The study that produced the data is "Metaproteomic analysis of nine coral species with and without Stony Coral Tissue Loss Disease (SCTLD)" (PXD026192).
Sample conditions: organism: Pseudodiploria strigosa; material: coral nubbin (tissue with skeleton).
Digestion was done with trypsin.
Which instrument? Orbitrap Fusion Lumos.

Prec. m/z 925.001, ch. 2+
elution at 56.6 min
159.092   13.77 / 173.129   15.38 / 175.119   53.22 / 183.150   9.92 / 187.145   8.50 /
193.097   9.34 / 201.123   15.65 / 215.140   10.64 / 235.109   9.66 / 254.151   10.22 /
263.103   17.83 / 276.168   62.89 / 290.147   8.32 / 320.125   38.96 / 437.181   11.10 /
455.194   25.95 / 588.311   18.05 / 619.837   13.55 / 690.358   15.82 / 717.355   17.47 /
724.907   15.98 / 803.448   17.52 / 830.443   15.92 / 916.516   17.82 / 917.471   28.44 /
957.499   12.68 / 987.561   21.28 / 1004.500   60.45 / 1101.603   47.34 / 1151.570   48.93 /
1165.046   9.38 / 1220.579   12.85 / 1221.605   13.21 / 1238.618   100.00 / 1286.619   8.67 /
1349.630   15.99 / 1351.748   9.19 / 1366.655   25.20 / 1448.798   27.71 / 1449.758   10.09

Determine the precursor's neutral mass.
1847.987 Da = 2 × (m/z − 1.00728).

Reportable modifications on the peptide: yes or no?
None.

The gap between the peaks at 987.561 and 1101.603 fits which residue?
Observed 114.042, residue mass 114.043, matched to asparagine (N).

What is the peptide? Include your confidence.
1. ITGEPLHNAIIWLDTR (near certain, 99%)

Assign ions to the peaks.
159.092: imm W | 175.119: y1 | 187.145: a2 | 215.140: b2 | 254.151: b3-H2O | 276.168: y2 | 619.837: y10++ | 690.358: y5 | 724.907: y12++ | 803.448: y6 | 916.516: y7 | 987.561: y8 | 1101.603: y9 | 1351.748: y11 | 1448.798: y12

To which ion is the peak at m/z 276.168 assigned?
The annotation at m/z 276.168 is y2, which stands for the last 2 residues (TR), charge 1+.